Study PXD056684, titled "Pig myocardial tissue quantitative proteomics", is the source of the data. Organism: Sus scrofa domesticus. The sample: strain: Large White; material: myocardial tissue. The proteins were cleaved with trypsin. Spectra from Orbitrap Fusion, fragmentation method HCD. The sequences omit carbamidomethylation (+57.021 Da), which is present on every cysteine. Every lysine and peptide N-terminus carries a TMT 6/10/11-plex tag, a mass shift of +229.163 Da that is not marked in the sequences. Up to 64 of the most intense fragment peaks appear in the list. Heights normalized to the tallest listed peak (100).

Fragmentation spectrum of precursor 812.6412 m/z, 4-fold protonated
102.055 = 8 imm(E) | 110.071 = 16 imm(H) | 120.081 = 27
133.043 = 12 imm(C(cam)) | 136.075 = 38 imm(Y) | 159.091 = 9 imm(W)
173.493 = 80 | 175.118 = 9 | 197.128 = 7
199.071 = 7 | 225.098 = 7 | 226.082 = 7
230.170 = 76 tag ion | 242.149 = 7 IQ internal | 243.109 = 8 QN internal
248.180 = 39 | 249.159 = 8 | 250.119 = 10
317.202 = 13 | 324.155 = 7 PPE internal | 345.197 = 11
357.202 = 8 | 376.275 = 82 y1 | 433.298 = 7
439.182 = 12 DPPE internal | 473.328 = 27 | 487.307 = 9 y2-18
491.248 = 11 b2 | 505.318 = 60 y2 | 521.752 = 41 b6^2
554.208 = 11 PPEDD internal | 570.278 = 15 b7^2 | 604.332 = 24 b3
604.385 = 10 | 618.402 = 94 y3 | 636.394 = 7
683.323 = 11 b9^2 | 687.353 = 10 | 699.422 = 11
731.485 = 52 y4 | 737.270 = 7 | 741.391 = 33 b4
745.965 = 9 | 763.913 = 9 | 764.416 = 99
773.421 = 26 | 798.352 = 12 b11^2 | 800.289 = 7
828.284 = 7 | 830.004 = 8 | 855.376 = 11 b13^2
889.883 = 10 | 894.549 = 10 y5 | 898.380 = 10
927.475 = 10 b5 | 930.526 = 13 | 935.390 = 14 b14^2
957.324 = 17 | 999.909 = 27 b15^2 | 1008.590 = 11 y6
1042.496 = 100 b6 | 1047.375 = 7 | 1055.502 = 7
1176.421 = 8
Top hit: CTLHWDPPEDDGGCEIQNYILEK [0.99]
Mods: only the fixed ones | Elemental formula: C136[13C]8H217N33[15N]2O46S2 | Precursor mass error: -0.3 ppm | Matched intensity: 60% | Bond coverage: 17 of 22 | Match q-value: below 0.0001